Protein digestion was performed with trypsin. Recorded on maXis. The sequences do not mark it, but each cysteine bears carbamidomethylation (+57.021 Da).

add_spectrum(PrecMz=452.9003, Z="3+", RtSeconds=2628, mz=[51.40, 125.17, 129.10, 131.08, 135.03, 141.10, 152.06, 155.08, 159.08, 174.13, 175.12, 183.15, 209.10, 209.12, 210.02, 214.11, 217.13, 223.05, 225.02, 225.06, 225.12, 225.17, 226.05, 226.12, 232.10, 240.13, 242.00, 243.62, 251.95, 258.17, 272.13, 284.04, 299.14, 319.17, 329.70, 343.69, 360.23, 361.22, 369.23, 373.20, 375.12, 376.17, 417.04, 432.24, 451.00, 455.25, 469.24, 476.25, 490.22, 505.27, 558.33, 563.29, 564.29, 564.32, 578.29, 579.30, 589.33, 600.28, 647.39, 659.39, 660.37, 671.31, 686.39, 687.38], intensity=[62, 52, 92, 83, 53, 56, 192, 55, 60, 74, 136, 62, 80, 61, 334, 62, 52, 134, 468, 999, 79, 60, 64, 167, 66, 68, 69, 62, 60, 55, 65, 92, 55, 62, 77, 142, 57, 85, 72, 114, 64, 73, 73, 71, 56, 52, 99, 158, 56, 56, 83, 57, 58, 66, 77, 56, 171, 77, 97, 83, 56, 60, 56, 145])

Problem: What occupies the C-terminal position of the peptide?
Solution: Arginine (R).

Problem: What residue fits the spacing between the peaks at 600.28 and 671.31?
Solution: Measured gap 71.03 versus residue mass 71.04: a match to alanine (A).

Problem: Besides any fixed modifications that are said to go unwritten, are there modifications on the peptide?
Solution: Negative.

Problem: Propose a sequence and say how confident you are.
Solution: NKEPMAPLDSVR (prob. 99%)

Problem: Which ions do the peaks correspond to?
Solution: 175.12 (y1) | 361.22 (y3) | 476.25 (y4) | 589.33 (y5) | 686.39 (y6) | 343.69 (y6^2) | 469.24 (b4) | 600.28 (b5) | 671.31 (b6) | 226.12 (b2-17) | 376.17 (b7-17^2) | 490.22 (b9-17^2)